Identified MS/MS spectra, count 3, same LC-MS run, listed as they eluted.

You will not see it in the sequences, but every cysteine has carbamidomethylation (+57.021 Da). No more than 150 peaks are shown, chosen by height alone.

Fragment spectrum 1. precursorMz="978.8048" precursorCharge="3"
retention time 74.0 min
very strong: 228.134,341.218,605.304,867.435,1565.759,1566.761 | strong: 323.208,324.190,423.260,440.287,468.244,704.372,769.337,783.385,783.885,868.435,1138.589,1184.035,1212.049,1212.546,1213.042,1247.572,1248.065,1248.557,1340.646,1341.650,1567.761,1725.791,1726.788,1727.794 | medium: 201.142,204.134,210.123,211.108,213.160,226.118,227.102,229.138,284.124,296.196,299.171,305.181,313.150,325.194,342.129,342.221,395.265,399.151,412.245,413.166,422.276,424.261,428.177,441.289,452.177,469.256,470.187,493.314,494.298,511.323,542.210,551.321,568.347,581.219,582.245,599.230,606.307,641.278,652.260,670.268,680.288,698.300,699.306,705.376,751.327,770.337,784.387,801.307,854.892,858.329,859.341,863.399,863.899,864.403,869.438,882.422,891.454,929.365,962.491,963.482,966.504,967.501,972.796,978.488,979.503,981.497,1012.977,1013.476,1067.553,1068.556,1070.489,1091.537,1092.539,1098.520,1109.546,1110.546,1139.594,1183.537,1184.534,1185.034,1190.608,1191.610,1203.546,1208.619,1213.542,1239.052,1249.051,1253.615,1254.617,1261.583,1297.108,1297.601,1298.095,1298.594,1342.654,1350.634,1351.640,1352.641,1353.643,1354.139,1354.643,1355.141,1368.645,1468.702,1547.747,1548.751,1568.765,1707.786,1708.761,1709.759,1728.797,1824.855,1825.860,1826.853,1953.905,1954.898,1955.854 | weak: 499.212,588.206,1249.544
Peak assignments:
- y2, 204.134
- y3, 305.181
- y4, 468.244
- y5, 605.304
- y6, 704.372
- y7, 867.435
- y8, 966.504
- y9, 1067.553
- y10, 1138.589
- y11, 1253.615
- y12, 1340.646
- y13, 1468.702
- y14, 1565.759
- y14^2, 783.385
- y15, 1725.791
- y15^2, 863.399
- y16, 1824.855
- y17, 1953.905
- y18^2, 1012.977
- y19^2, 1070.489
- y21^2, 1183.537
- y22^2, 1212.049
- y23^2, 1247.572
- y24^2, 1297.108
- y25^2, 1353.643
- b2, 228.134
- b3, 341.218
- b4, 440.287
- b5, 511.323
- b6, 568.347
- b11, 1109.546
- b12, 1208.619
- b13, 1368.645
- y14-H2O, 1547.747
- y15-H2O, 1707.786
- y15-NH3, 1708.761
- y15-NH3^2, 854.892
- y23-NH3^2, 1239.052
- b2-H2O, 210.123
- b2-NH3, 211.108
- b3-H2O, 323.208
- b3-NH3, 324.190
- b4-H2O, 422.276
- b4-NH3, 423.260
- b5-H2O, 493.314
- b5-NH3, 494.298
- b6-NH3, 551.321
- b9-H2O, 891.454
- b10-H2O, 962.491
- b10-NH3, 963.482
- b11-H2O, 1091.537
- b12-H2O, 1190.608
- b13-H2O, 1350.634
- precursor-NH3^3, 972.796
- int VL, 213.160
- int PQ, 226.118
- int PE, 227.102
- int GPE, 284.124
- int PQS, 313.150
- int PED, 342.129
- int GPED, 399.151
- int PEDA, 413.166
- int PQSD, 428.177
- int PQSDA, 499.212
- int PEDAE, 542.210
- int PEDAEV, 641.278
- b2+i, 229.138
- b3-NH3+i, 325.194
- b3+i, 342.221
- b4-NH3+i, 424.261
- b4+i, 441.289
- y5+i, 606.307
- y6+i, 705.376
- y14^2+i, 783.885
- y14^2+2i, 784.387
- y15^2+i, 863.899
- y15^2+2i, 864.403
- y7+i, 868.435
- y7+2i, 869.438
- y8+i, 967.501
- y18^2+i, 1013.476
- y9+i, 1068.556
- b11-H2O+i, 1092.539
- b11+i, 1110.546
- y10+i, 1139.594
- y21^2+i, 1184.035
- y21^2+2i, 1184.534
- y21^2+3i, 1185.034
- b12-H2O+i, 1191.610
- y22^2+i, 1212.546
- y22^2+2i, 1213.042
- y22^2+3i, 1213.542
- y23^2+i, 1248.065
- y23^2+2i, 1248.557
- y23^2+3i, 1249.051
- y11+i, 1254.617
- y24^2+i, 1297.601
- y24^2+2i, 1298.095
- y24^2+3i, 1298.594
- y12+i, 1341.650
- y12+2i, 1342.654
- b13-H2O+i, 1351.640
- b13-H2O+2i, 1352.641
- y25^2+i, 1354.139
- y25^2+2i, 1354.643
- y25^2+3i, 1355.141
- y14-H2O+i, 1548.751
- y14+i, 1566.761
- y14+2i, 1567.761
- y14+3i, 1568.765
- y15-NH3+i, 1709.759
- y15+i, 1726.788
- y15+2i, 1727.794
- y15+3i, 1728.797
- y16+i, 1825.860
- y16+2i, 1826.853
- y17+i, 1954.898
Proposed peptide: QVLVAGPEDAEVCPQSDATVYVHYTGK at M+1
Chance of being right: 0.99
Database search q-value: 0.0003 | Protein's organism: Giardia intestinalis

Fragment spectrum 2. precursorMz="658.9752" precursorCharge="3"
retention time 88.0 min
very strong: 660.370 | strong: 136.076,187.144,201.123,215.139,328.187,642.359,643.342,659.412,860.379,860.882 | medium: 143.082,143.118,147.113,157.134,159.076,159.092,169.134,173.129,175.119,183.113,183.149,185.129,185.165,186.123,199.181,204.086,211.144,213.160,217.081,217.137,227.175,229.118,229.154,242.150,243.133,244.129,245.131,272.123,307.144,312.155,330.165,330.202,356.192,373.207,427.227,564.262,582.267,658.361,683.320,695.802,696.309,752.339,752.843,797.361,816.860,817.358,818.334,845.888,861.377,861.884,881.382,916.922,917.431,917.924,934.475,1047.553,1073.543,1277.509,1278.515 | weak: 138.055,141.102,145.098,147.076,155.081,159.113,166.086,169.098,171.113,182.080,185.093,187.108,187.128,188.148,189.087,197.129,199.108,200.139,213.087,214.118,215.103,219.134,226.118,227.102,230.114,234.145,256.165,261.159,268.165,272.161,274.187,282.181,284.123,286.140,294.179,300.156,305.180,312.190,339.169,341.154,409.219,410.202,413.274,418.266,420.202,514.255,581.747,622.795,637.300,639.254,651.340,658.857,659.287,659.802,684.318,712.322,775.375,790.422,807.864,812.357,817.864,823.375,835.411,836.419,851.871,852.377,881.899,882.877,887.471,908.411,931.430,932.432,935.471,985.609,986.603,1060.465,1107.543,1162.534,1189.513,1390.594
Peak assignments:
- y1, 147.113
- y2, 307.144
- y4, 582.267
- y5, 683.320
- y6, 812.357
- y9^2, 581.747
- y10, 1277.509
- y10^2, 639.254
- y11, 1390.594
- y11^2, 695.802
- y12^2, 752.339
- y13^2, 816.860
- y14^2, 860.379
- y15^2, 916.922
- b2, 143.082
- b3, 256.165
- y4-H2O, 564.262
- y13-H2O^2, 807.864
- y14-NH3^2, 851.871
- y15-NH3^2, 908.411
- y5+i, 684.318
- y11^2+i, 696.309
- y12^2+i, 752.843
- y13^2+i, 817.358
- y13^2+2i, 817.864
- y14-NH3^2+i, 852.377
- y14^2+i, 860.882
- y14^2+2i, 861.377
- y14^2+3i, 861.884
- y15^2+i, 917.431
- y15^2+2i, 917.924
- y10+i, 1278.515
Proposed peptide: AALSELIDVNDETFQCK with a sodium ion in place of a proton (+21.982 Da) (unlocalised)
Chance of being right: 0.90
Protein's organism: Giardia intestinalis

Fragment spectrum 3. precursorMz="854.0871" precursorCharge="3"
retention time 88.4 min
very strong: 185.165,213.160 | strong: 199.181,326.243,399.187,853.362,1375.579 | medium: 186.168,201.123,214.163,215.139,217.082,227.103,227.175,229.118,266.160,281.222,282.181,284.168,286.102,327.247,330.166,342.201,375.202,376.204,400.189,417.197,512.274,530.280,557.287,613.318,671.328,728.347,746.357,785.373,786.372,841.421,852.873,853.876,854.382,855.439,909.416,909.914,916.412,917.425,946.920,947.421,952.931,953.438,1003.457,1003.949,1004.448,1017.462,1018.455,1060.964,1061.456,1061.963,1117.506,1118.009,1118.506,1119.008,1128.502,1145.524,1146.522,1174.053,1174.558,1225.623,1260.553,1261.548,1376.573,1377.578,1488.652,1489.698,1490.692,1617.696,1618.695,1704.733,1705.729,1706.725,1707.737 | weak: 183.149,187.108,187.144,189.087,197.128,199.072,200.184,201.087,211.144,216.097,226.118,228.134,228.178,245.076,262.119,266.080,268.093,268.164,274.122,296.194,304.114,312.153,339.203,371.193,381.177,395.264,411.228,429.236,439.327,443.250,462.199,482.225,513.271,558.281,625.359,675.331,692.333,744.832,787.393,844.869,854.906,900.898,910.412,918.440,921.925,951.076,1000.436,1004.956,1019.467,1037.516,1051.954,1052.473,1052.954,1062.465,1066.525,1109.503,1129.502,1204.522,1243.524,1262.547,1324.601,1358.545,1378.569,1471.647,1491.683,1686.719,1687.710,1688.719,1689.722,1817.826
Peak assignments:
- y2, 284.168
- y4, 557.287
- y5, 671.328
- y6, 785.373
- y7, 916.412
- y8, 1017.462
- y9, 1145.524
- y10, 1260.553
- y11, 1375.579
- y12, 1488.652
- y12^2, 744.832
- y13, 1617.696
- y14, 1704.733
- y15, 1817.826
- y15^2, 909.416
- y16^2, 952.931
- y17^2, 1003.457
- y18^2, 1060.964
- y19^2, 1117.506
- y20^2, 1174.053
- b2, 213.160
- b3, 326.243
- b4, 439.327
- y2-H2O, 266.160
- y8-NH3, 1000.436
- y9-NH3, 1128.502
- y10-NH3, 1243.524
- y11-NH3, 1358.545
- y12-NH3, 1471.647
- y14-H2O, 1686.719
- y15-NH3^2, 900.898
- y18-H2O^2, 1051.954
- a2, 185.165
- int TS, 189.087
- int DT-H2O, 199.072
- int LI-CO, 199.181
- int SI, 201.123
- int DT, 217.082
- int LI, 227.175
- int ID, 229.118
- int CL, 274.122
- int DTS-H2O, 286.102
- int DTS, 304.114
- int IDT-H2O, 312.153
- int IDT, 330.166
- int IID, 342.201
- int IDTS, 417.197
- int IIDT, 443.250
- a2+i, 186.168
- int LI-CO+i, 200.184
- b2+i, 214.163
- int LI+i, 228.178
- b3+i, 327.247
- y6+i, 786.372
- y15^2+i, 909.914
- y15^2+2i, 910.412
- y16^2+i, 953.438
- y19^2+i, 1118.009
- y19^2+2i, 1118.506
- y19^2+3i, 1119.008
- y9-NH3+i, 1129.502
- y9+i, 1146.522
- y20^2+i, 1174.558
- y10+i, 1261.548
- y10+2i, 1262.547
- y11+i, 1376.573
- y11+2i, 1377.578
- y13+i, 1618.695
- y14-H2O+i, 1687.710
- y14-H2O+2i, 1688.719
- y14-H2O+3i, 1689.722
- y14+i, 1705.729
- y14+2i, 1706.725
- y14+3i, 1707.737
Proposed peptide: VLIIDTSISELDDQTMNNCLHK at M+1
Chance of being right: 0.99
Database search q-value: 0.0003 | Protein's organism: Giardia intestinalis

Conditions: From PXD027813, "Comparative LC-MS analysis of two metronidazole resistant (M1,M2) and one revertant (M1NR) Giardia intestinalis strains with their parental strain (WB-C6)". The sample was sourced from Giardia lamblia ATCC 50803. Sample conditions: material: trophozoite cells; medium: TYI-S-33; strain: WB-C6; genotype: parental, metronidazole sensitive. Proteins were cut into peptides with trypsin. Fragment spectra were generated by HCD and measured on Q Exactive Plus.